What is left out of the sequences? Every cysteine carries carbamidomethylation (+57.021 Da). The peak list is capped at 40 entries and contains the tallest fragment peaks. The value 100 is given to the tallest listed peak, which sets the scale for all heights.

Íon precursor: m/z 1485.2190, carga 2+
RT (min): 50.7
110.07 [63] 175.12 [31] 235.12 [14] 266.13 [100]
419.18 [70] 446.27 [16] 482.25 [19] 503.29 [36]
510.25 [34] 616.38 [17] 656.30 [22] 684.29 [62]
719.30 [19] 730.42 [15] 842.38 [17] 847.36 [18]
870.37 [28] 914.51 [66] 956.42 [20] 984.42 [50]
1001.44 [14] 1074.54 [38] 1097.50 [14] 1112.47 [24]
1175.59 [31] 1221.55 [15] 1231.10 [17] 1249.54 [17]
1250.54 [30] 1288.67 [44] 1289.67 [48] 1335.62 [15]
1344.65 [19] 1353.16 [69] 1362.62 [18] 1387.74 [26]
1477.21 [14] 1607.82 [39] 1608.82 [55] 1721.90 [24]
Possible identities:
1. [Carbamyl]-AGHPFMWNQHLGYVLTCPSNLGTGLR, 0.99
Elemental formula: C132H197N39O36S2 | Error: +0.3 ppm | Matched intensity: 71% | Backbone bonds with an ion: 16 of 25 | Protein match: Creatine kinase M-type (CKM, P06732) | Order taken from the database: A1-M6, G12-Y13, P18-S19, T23-L25
Fragment ions:
mz,ion
266.13,int QH
914.51,y9
110.07,H immonium
684.29,b6
1608.82,y15 isotope
984.42,b8
1289.67,y12 isotope
1288.67,y12
1607.82,y15
1074.54,y10
503.29,y5
175.12,y1
1175.59,y11
870.37,b7
1387.74,y13
1112.47,b9
656.30,a6
956.42,a8
1362.62,b11
842.38,a7
1249.54,b10
616.38,y6
446.27,y4
1221.55,a10
730.42,y7
235.12,int HP

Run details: This sample is of Homo sapiens origin. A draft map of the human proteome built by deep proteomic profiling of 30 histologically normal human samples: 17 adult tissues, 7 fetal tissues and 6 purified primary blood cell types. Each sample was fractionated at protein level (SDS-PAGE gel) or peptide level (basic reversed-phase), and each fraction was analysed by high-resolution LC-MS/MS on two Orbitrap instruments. Experimental condition: clinical group: histologically normal; time: adult; material: heart; extract: SDS-PAGE gel protein fractionation; method: gel fractionation, LTQ Orbitrap Velos; fraction: 11. Enzyme used for proteolysis: trypsin. Method used for fragmentation: HCD.